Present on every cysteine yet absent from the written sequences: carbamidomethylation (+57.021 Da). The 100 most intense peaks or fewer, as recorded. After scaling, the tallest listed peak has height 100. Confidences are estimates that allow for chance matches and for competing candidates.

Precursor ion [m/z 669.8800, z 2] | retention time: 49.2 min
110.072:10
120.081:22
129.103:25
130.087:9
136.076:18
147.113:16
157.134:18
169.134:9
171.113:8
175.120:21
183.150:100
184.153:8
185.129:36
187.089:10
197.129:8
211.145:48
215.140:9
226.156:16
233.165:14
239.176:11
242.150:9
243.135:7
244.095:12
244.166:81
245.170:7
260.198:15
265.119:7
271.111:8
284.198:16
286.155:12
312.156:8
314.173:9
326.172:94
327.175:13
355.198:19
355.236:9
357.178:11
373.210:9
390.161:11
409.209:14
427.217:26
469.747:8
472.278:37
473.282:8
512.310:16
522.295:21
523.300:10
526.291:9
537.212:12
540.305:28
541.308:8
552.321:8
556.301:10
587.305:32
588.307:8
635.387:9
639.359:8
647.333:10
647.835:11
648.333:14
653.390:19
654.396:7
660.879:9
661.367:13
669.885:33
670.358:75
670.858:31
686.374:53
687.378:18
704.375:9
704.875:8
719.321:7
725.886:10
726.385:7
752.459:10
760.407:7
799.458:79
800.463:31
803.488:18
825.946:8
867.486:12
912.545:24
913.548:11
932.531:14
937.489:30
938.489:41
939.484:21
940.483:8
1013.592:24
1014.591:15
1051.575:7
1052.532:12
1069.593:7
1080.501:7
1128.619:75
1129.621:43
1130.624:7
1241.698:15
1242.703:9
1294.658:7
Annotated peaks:
y1	147.11
y2	244.17
y3	373.21
y4	472.28
y5	587.31
y6	686.37
y7	799.46
y8	912.55
y9	1013.59
y10	1128.62
y11	1241.70
b2	211.15
b3	326.17
b4	427.22
b5	540.31
b6	653.39
b7	752.46
b8	867.49
y1-H2O	129.10
y1-NH3	130.09
y2-H2O	226.16
y3-H2O	355.20
y10-NH3 2+	556.30
b4-H2O	409.21
b5-H2O	522.30
a2	183.15
a5	512.31
prec-H2O 2+	660.88
prec-NH3 2+	661.37
prec 2+	669.89
int(TL-H2O)	197.13
int(TL)	215.14
int(VDV)	314.17
a2 isotope	184.15
y2 isotope	245.17
b3 isotope	327.18
y4 isotope	473.28
b5-H2O isotope	523.30
b5 isotope	541.31
y5 isotope	588.31
b6 isotope	654.40
y6 isotope	687.38
y7 isotope	800.46
y8 isotope	913.55
y9 isotope	1014.59
y10 isotope	1129.62
y10 2nd isotope	1130.62
y11 isotope	1242.70
Possible peptides:
* PLDTLLVDVEPK, probability 99%
Modifications: none | Elemental formula: C61H103N13O20 | Precursor mass error: +0.9 ppm | Protein's organism: Homo sapiens | Order not shown by the fragments: none

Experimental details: Sampled organism(s): Homo sapiens. The peptide ions were fragmented by HCD.